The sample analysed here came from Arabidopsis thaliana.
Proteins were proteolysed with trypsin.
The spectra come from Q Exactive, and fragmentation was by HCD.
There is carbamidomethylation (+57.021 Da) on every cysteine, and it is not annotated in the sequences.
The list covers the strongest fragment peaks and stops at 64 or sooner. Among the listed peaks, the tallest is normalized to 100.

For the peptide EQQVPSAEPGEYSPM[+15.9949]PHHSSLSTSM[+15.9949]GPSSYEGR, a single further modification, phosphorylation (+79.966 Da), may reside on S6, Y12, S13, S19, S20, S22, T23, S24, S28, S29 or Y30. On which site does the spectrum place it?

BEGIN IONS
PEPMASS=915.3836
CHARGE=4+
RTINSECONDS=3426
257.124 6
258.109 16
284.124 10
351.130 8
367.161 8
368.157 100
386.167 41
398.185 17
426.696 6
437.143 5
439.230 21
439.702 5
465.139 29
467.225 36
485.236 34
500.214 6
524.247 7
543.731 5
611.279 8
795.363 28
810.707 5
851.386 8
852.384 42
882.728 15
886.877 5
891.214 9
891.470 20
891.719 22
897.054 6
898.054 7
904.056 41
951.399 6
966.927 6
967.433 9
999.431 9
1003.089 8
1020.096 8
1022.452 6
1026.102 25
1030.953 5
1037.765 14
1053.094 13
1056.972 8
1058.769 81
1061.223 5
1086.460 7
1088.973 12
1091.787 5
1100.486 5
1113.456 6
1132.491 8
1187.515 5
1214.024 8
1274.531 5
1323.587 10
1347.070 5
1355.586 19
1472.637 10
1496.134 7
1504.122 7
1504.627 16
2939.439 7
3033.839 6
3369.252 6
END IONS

The site is S6: EQQVPS[+79.9663]AEPGEYSPM[+15.9949]PHHSSLSTSM[+15.9949]GPSSYEGR. The assignment to S6 agrees with y25³⁺ at 904.056, y22²⁺ at 1214.024 and y25²⁺ at 1355.586, while the assignment to Y12 does not. Placement on S6 fits y25³⁺ at 904.056, y21²⁺ at 1132.491 and y25²⁺ at 1355.586; placement on S13 does not. S6, not S19, is consistent with y25³⁺ at 904.056, y20²⁺ at 1088.973 and y25²⁺ at 1355.586.

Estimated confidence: 98%
Identified fragments: 368.157: b3-H2O, 1058.769: y29³⁺, 852.384: y8, 904.056: y25³⁺, 386.167: b3, 467.225: b4-H2O, 485.236: b4, 465.139: int PS[+79.9663]AE, 795.363: y7, 1355.586: y25²⁺, 398.185: y7²⁺, 258.109: b2, 1088.973: y20²⁺, 1323.587: y25-CH4SO²⁺, 284.124: int EPG, 999.431: y9, 967.433: y18²⁺+i, 851.386: b8-H3PO4, 1056.972: y20-CH4SO²⁺, 1132.491: y21²⁺, 1214.024: y22²⁺, 611.279: y5, 524.247: y4, 1086.460: y10, 966.927: y18²⁺, 426.696: y8²⁺, 500.214: y9²⁺, 257.124: int QQ, 1022.452: y10-CH4SO, 1347.070: y25-NH3²⁺, 1274.531: y12, 543.731: y10²⁺, 1100.486: y21-CH4SO²⁺, 1091.787: y30³⁺